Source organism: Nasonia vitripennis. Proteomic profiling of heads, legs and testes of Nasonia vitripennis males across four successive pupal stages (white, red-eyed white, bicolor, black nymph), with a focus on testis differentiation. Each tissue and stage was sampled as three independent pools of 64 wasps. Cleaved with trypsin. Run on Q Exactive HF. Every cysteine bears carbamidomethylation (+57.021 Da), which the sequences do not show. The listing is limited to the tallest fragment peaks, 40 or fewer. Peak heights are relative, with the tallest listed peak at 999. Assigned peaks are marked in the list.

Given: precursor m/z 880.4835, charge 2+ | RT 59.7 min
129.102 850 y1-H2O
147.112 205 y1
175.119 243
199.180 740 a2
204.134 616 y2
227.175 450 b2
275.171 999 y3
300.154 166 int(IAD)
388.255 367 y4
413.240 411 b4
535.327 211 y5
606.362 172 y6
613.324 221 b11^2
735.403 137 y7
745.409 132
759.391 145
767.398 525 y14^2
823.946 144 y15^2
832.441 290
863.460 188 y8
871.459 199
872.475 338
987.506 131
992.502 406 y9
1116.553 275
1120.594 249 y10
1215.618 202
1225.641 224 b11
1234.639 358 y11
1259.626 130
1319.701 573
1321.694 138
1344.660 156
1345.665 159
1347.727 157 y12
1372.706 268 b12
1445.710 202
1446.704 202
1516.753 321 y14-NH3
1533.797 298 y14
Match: LIADLNKEQEAFIAGK, probability 99%
Calculated mass: 1758.9516 Da
Precursor mass error: +0.5 ppm
Matched intensity: 71%
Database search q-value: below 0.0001